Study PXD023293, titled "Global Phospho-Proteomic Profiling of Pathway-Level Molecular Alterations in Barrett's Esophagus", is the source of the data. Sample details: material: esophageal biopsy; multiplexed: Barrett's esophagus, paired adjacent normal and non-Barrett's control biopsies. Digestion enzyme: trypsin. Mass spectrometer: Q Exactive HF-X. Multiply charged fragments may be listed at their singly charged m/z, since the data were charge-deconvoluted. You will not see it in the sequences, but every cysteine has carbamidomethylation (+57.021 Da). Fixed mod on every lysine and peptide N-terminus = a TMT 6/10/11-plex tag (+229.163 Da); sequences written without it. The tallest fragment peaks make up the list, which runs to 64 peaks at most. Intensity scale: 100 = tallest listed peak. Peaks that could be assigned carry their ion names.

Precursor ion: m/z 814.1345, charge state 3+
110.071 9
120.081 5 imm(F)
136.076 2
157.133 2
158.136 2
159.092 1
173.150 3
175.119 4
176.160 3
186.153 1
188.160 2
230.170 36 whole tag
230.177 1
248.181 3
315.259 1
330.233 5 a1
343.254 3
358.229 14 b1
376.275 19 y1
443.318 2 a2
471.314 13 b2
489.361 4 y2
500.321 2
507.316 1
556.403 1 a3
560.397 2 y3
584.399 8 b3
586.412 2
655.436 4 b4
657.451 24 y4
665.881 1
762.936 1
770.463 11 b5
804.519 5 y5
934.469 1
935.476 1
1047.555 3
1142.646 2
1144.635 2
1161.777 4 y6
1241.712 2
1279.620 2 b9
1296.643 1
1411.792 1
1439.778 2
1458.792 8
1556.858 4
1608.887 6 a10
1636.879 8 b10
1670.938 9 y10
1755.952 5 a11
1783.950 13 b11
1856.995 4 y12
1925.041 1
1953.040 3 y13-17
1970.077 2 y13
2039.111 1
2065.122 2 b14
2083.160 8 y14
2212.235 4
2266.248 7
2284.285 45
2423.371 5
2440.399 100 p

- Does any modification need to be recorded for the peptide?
  Yep: deamidation on N9.

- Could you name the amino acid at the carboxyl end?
  Lysine (K).

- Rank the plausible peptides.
  #1 QLLADFSCN[+0.9840]KFPAIK, probability 98%

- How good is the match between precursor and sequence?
  Compared with the calculated m/z (814.1341), the error amounts to +0.5 ppm.